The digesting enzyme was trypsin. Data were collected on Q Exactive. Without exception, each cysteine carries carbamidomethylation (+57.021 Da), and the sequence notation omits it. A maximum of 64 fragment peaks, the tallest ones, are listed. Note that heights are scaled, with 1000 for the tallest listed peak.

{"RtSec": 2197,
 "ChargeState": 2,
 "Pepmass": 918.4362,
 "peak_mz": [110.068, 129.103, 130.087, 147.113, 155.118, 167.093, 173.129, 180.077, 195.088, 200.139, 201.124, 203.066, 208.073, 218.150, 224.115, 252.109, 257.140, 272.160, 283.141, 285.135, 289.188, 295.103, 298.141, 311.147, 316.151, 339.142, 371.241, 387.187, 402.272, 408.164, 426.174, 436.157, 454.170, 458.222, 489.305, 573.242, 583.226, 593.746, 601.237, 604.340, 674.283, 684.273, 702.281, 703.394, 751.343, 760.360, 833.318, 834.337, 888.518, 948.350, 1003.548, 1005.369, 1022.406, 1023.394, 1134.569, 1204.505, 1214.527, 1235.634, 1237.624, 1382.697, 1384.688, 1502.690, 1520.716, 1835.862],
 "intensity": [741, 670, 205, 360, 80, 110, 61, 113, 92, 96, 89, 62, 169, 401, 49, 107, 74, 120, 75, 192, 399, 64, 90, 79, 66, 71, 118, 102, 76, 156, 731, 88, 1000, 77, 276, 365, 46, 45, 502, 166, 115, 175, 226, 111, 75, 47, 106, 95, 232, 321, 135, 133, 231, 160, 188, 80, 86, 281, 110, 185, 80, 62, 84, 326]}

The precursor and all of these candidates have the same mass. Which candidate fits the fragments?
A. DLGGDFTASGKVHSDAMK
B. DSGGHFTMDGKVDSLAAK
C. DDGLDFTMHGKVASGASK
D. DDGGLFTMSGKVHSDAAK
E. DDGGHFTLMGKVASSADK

Choose B, DSGGHFTMDGKVDSLAAK. Matching the b and y ions to the spectrum gives 1 for A, 20 for B, 1 for C, 3 for D and 1 for E.

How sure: 0.99
Annotated peaks: 129.103 = y1-18, 130.087 = y1-17, 147.113 = y1, 167.093 = GH-28 internal, 195.088 = GH internal, 200.139 = y2-18, 201.124 = y2-17, 203.066 = b2, 218.150 = y2, 252.109 = GGH internal, 257.140 = HF-28 internal, 272.160 = y3-17, 285.135 = HF internal, 289.188 = y3, 298.141 = DSL-18 internal, 316.151 = DSL internal, 339.142 = SGGH internal, 387.187 = DSLA internal, 402.272 = y4, 426.174 = a5, 436.157 = b5-18, 454.170 = b5, 489.305 = y5, 573.242 = a6, 583.226 = b6-18, 601.237 = b6, 604.340 = y6, 674.283 = b13^2+, 684.273 = b7-18, 702.281 = b7, 703.394 = y7, 833.318 = b8, 888.518 = y9, 948.350 = b9, 1003.548 = y10, 1005.369 = b10, 1134.569 = y11, 1214.527 = b12-18, 1235.634 = y12, 1382.697 = y13, 1835.862 = p